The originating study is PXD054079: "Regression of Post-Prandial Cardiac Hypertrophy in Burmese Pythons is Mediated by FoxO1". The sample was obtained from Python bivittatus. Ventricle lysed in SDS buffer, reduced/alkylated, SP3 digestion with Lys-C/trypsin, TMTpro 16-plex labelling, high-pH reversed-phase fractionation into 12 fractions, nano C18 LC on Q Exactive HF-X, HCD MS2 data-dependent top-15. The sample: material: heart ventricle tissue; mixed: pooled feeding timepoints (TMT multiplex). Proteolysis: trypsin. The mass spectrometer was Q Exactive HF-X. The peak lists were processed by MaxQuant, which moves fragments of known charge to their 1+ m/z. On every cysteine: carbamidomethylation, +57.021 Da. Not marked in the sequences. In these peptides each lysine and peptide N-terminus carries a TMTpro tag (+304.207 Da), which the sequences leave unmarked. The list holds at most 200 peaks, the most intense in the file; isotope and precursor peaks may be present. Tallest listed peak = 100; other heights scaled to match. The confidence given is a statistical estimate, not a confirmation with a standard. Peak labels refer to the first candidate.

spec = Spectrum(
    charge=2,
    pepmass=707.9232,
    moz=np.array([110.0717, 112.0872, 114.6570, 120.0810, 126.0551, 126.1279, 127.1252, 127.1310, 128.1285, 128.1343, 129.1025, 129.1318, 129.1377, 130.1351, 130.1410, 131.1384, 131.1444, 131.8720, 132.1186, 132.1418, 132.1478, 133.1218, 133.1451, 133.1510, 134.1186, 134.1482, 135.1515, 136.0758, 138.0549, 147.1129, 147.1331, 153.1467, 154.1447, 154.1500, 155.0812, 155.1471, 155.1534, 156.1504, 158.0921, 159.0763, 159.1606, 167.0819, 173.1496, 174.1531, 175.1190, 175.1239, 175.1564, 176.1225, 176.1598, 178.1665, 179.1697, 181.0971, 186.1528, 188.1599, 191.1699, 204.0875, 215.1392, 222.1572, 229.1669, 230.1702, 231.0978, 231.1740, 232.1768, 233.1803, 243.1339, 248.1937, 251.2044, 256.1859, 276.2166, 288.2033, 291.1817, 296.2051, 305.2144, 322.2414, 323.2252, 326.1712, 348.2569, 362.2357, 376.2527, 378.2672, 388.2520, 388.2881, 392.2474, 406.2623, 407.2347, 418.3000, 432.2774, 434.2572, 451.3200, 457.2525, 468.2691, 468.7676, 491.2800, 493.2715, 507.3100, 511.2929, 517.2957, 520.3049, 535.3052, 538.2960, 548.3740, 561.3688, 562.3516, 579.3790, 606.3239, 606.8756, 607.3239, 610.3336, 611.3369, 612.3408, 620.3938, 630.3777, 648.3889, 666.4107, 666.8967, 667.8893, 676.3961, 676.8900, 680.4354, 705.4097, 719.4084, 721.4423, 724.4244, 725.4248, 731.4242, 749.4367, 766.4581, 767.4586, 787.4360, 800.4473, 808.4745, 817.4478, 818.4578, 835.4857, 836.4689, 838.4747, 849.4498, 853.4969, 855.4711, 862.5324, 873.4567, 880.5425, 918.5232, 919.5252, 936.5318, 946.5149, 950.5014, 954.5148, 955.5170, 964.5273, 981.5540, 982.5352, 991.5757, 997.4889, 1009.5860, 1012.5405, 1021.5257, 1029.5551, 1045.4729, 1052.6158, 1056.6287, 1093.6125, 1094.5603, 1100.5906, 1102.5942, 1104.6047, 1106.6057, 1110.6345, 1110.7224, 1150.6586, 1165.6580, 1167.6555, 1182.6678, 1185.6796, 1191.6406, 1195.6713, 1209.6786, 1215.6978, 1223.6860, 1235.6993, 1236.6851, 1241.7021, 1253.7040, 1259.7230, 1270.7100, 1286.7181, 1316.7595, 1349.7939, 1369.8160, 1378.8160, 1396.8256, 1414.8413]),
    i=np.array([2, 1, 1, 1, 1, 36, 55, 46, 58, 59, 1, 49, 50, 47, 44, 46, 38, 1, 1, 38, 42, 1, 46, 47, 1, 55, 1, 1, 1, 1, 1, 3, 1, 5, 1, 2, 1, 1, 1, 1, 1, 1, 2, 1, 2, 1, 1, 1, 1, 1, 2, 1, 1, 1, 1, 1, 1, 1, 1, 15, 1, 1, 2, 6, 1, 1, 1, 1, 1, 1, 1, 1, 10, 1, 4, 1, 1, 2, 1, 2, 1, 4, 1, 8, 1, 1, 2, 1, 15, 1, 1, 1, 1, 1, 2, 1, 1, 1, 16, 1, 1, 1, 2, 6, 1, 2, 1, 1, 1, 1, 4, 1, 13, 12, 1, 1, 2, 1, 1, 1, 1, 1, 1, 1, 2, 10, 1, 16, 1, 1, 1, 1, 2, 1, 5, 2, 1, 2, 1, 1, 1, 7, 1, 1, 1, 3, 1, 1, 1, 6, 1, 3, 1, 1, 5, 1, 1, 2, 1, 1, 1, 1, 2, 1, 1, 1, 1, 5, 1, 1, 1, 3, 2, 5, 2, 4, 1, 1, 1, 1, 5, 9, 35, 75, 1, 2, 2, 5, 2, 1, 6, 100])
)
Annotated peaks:
ion	m/z
y1+	451.32
y2+	579.38
y3+	666.41
y4+	767.46
y5+	880.54
y6+	1009.59
b1+	406.26
b2+	535.31
b3+	648.39
b4+	749.44
b5+	836.47
b6+	964.53
y2-H2O+	561.37
y2-NH3+	562.35
y5-H2O+	862.53
y6-H2O+	991.58
b2-H2O+	517.30
b3-H2O+	630.38
b4-H2O+	731.42
b5-H2O+	818.46
b6-H2O+	946.51
a1+	378.27
a2+	507.31
a3+	620.39
a4+	721.44
a5+	808.47
a6+	936.53
p+	1414.84
tag ion	305.21
reporter	126.13
reporter	127.13
reporter	127.13
reporter	128.13
reporter	128.13
reporter	129.13
reporter	129.14
reporter	130.14
reporter	130.14
reporter	131.14
reporter	131.14
reporter	132.14
reporter	132.15
reporter	133.15
reporter	133.15
reporter	134.15
reporter	135.15
Peptide call: TEITSQK [near certain, 99%]
Chemical formula: C49[13C]14H109N11[15N]4O20
Calculated monoisotopic mass: 1413.8324 Da
Mass error: -0.4 ppm
Intensity explained: 78%
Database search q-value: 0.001
Protein match: Integrin beta (ITGB4, A0A9F2QX09)
Residues: 390-396
Observed mass: 1413.832 Da
Stretches of unproven order: none